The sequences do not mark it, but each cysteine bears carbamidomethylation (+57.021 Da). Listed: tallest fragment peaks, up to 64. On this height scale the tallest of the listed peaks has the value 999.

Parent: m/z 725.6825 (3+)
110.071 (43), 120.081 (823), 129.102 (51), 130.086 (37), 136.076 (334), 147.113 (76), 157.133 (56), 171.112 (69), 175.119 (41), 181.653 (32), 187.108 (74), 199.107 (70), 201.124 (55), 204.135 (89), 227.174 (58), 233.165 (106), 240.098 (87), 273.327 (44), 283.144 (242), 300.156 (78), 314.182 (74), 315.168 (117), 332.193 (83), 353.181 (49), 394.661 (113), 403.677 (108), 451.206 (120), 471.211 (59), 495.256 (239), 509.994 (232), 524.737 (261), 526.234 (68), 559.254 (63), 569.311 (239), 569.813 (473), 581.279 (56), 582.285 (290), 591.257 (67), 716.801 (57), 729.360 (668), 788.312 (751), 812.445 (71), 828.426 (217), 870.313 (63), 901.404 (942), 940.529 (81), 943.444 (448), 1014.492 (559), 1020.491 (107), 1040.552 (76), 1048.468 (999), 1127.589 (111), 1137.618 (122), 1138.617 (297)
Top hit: RGETN[+0.9840]NDLFLADVFSYQGK
Probability: 0.80
Next best: RGETNN[+0.9840]DLFLADVFSYQGK 0.15
Positional isomers that this scan does not fully resolve.
Measured neutral mass: 2174.026 Da
Explained peaks for the leading candidate: y1 = 147.113, y2 = 204.135, y3 = 332.193, y4 = 495.256, y5 = 582.285, y6 = 729.360, y7 = 828.426, y8 = 943.444, y9 = 1014.492, y10 = 1127.589, b5 = 559.254, b7 = 788.312, b7^2+ = 394.661, b8 = 901.404, b8^2+ = 451.206, b9 = 1048.468, b9^2+ = 524.737, b10^2+ = 581.279, y1-18 = 129.102, y1-17 = 130.086, y2-17 = 187.108, y3-18 = 314.182, y3-17 = 315.168, internal LAD = 300.156, imm F = 120.081, imm Y = 136.076

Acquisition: Organism: Homo sapiens. Peptides were produced with trypsin as the protease. The spectra were recorded with HCD fragmentation.